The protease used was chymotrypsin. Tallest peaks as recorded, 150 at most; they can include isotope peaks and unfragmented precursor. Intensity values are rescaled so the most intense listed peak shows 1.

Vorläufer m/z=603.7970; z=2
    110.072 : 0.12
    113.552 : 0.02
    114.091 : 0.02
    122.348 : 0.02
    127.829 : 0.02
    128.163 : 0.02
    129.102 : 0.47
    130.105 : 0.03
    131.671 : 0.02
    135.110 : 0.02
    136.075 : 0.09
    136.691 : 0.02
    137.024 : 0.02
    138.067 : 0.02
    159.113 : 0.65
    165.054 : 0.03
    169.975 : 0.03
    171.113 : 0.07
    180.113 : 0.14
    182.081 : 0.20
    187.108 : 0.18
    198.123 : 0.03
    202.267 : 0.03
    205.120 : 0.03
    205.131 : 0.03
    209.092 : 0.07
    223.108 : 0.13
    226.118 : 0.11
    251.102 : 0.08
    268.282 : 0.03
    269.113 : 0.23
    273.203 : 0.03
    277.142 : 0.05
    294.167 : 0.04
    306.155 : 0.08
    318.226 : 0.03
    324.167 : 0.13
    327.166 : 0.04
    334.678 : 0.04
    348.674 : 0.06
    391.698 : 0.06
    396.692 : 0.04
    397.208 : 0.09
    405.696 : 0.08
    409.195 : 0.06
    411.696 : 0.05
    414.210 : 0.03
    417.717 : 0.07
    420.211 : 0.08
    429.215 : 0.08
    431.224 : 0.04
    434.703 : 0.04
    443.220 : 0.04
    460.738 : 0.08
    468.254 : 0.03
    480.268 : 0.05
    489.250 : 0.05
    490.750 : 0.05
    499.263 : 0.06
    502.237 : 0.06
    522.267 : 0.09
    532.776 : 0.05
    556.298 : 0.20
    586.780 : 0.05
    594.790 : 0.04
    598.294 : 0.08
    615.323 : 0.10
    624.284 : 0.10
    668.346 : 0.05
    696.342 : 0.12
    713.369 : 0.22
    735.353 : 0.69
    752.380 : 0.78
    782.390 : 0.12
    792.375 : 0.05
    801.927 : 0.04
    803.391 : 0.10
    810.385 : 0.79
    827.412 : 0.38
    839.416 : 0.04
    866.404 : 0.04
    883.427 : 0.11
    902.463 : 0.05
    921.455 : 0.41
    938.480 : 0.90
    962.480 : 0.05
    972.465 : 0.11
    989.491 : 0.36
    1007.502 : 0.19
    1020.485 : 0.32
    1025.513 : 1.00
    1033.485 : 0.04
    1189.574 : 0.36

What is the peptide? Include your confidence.
SVHRDTNKSY
Certainty: 99%

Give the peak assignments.
y1+ (182.08) | y2+ (269.11) | y3+ (397.21) | y7+ (883.43) | y8+ (1020.49) | b2+ (187.11) | b3+ (324.17) | b4+ (480.27) | b6+ (696.34) | b6++ (348.67) | b7+ (810.39) | b7++ (405.70) | b8+ (938.48) | b9+ (1025.51) | y2-H2O+ (251.10) | y7-NH3+ (866.40) | y8-NH3++ (502.24) | b3-H2O+ (306.16) | b7-H2O+ (792.38) | b7-H2O++ (396.69) | b8-NH3+ (921.46) | b8-H2O++ (460.74) | b9-H2O+ (1007.50) | a2+ (159.11) | a6+ (668.35) | a7+ (782.39) | precursor-H2O++ (594.79) | HR internal (294.17) | HRD internal (409.20) | TNKS internal (431.22) | Imm-H (110.07) | Imm-Y (136.08)

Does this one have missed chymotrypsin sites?
No, none.

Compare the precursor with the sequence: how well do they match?
m/z calculated: 603.7967. Resulting error: +0.5 ppm.

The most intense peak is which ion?
Ion b9+ is the peak at m/z 1025.513: the first 9 residues (SVHRDTNKS), charge 1+.

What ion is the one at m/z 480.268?
Peak at m/z 480.268, assigned b4+: the first 4 residues (SVHR), charge 1+.